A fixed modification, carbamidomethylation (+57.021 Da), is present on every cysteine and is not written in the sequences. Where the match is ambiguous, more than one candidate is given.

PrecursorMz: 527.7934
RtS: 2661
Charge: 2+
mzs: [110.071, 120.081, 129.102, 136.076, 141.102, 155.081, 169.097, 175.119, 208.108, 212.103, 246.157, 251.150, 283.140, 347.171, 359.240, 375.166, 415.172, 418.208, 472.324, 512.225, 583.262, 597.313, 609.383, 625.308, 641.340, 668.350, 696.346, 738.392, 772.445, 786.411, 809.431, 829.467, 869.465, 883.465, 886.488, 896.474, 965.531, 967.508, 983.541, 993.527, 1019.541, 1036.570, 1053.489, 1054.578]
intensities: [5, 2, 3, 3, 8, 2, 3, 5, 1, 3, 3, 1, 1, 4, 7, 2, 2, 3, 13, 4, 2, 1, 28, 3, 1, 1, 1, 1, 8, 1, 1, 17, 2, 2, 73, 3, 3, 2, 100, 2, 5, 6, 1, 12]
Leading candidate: APGGYHIIAR
Chance of being right: 99%
Not ruled out: n/a
PTMs: none
Molecular formula: C48H75N15O12
Share of listed intensity explained: 89%
Order taken from the database: none
Fragment ions:
y1+ +R	175.119
y2+ +A	246.157
y3+ +I	359.240
y4+ +I	472.324
y5+ +H	609.383
y6+ +Y	772.445
y7+ +G	829.467
y8+ +G	886.488
y9+ +P	983.541
b2+ +AP	169.097
b4+ +GG	283.140
b6+ +YH	583.262
b7+ +I	696.346
b8+ +I	809.431
y8-NH3+	869.465
b3-H2O+	208.108
a2+	141.102
a7+	668.350
precursor+	1054.578
int(PG)	155.081
int(PGG)	212.103
int(HI)	251.150
int(PGGY)	375.166
int(GGYH)	415.172
int(PGGYH)	512.225
int(PGGYHI)	625.308
Imm-H	110.071
Imm-Y	136.076

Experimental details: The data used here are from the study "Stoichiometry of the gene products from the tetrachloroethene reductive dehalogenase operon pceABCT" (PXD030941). Protein digestion was performed with trypsin. The data come from Orbitrap Exploris 480.